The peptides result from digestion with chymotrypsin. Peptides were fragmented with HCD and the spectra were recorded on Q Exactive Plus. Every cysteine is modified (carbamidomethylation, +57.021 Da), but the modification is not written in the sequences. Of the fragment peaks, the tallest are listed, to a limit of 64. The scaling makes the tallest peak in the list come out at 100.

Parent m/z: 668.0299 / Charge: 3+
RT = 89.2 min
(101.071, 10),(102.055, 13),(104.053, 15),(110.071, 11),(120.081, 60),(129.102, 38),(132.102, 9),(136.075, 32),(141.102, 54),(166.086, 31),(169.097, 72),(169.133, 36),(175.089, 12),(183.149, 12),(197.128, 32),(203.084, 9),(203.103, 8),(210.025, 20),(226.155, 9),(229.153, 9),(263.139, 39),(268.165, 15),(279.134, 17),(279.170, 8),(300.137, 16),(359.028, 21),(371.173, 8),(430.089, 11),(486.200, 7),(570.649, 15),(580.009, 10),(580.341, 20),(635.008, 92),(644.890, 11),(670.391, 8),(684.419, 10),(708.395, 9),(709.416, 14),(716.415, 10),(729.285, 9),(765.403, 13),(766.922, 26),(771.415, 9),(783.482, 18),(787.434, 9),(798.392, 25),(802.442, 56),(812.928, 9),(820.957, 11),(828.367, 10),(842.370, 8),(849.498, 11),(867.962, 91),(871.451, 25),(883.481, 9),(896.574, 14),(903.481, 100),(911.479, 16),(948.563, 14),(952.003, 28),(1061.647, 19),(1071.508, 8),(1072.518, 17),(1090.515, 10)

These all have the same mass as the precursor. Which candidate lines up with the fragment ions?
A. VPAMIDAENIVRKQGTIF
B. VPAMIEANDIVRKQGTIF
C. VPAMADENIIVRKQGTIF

Option C. Matched b and y ions stand at 11 for A, 11 for B and 14 for C.

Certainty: high, 99%
Peak labels:
mz,ion
166.086,y1
279.170,y2
849.498,y7
948.563,y8
1061.647,y9
644.890,y11²⁺
709.416,y12²⁺
766.922,y13²⁺
802.442,y14²⁺
867.962,y15²⁺
903.481,y16²⁺
952.003,y17²⁺
635.008,y17³⁺
197.128,b2
268.165,b3
169.133,a2
141.102,internal PA-CO
169.097,internal PA
175.089,internal AM-CO
203.084,internal AM
300.137,internal PAM
371.173,internal PAMA
486.200,internal PAMAD
101.071,Q immonium
102.055,E immonium
104.053,M immonium
120.081,F immonium